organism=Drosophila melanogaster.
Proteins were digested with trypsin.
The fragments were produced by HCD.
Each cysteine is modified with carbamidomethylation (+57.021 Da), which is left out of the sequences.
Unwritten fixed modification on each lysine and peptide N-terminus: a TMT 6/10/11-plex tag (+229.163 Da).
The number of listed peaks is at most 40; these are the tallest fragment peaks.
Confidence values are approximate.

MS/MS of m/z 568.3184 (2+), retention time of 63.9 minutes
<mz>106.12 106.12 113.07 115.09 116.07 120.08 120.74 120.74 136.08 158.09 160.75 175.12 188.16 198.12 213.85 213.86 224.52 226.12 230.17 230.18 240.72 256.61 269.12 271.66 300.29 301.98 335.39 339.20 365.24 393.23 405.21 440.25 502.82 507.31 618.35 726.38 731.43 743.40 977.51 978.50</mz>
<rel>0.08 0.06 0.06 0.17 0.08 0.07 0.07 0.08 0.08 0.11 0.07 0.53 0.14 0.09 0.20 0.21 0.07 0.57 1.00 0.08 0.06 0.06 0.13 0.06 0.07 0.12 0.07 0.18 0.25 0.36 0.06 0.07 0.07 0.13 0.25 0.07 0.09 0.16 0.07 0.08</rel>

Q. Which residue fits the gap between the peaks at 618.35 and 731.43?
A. A gap of 113.08 fits leucine or isoleucine (L/I), residue mass 113.08.

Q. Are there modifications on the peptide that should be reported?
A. No, none.

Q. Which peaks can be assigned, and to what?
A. 136.08 -> imm. Y, 158.09 -> y1-NH3, 175.12 -> y1, 230.17 -> intact tag, 339.20 -> int(PQL), 365.24 -> a1, 393.23 -> b1, 405.21 -> y3, 440.25 -> int(PQLT), 618.35 -> b3, 726.38 -> y6-NH3, 731.43 -> b4, 743.40 -> y6

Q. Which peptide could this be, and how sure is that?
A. YPQLTER [0.90]

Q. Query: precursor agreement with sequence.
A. From the calculated m/z, 568.3191, an error of -1.2 ppm follows.